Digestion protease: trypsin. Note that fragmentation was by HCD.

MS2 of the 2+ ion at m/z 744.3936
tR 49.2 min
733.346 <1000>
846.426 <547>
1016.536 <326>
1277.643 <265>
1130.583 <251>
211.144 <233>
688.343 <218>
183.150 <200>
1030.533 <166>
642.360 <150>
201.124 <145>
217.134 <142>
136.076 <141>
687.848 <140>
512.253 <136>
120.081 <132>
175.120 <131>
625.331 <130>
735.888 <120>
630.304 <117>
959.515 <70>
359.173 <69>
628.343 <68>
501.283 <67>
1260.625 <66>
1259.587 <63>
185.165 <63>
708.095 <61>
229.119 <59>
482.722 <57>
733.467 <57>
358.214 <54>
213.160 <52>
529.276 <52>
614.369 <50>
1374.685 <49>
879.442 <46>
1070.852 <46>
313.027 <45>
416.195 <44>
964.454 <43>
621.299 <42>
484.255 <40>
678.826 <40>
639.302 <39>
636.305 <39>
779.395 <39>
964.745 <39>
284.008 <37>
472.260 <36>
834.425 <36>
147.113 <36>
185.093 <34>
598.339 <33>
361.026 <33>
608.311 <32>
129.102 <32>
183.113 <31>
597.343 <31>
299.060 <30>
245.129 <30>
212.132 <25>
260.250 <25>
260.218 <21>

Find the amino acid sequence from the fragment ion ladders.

Precursor m/z = 744.3936, charge = 2+, neutral mass = 1486.773 Da.

The y ladder begins at 19.018 (water plus a proton) and is read from the C-terminus:
y1 175.120: +156.102 = R
y? 636.305: +461.185 = residues left unassigned
y? 733.346: +97.041 = P
y? 846.426: +113.080 = L/I
y? 959.515: +113.089 = L/I
y? 1016.536: +57.021 = G
y? 1130.583: +114.047 = N
y? 1277.643: +147.060 = F
y? 1374.685: +97.042 = P
Last y ion to MH+: 113.09 = L/I

The b-ion series, read from the N-terminus, with a start of 1.007 (one proton):
b2 211.144: +210.137 = a mass that would fit L/I + P
b3 358.214: +147.070 = F
b4 472.260: +114.046 = N
b5 529.276: +57.016 = G
b6 642.360: +113.084 = L/I

Reading, N- to C-terminus: LPFNGLLP<461.185>R (unresolved stretches are given as masses). Mass does not tell L from I, so L stands for either.

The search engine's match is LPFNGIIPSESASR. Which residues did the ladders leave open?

461.185 = SESAS (calculated 461.176)
The peptide's calculated mass is 1486.778 Da.

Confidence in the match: near certain
Labelled peaks: 120.081 [immonium F], 175.120 [y1+], 183.150 [a2+], 185.093 [internal-PS], 211.144 [b2+], 245.129 [y2-NH3+], 358.214 [b3+], 359.173 [internal-PFN], 416.195 [internal-PFNG], 472.260 [b4+], 501.283 [a5+], 512.253 [b5-NH3+], 529.276 [b5+], 614.369 [a6+], 625.331 [b6-NH3+], 636.305 [y6+], 642.360 [b6+], 687.848 [y13++], 733.346 [y7+], 735.888 [precursor-NH3++], 846.426 [y8+], 959.515 [y9+], 1016.536 [y10+], 1130.583 [y11+], 1260.625 [y12-NH3+], 1277.643 [y12+], 1374.685 [y13+]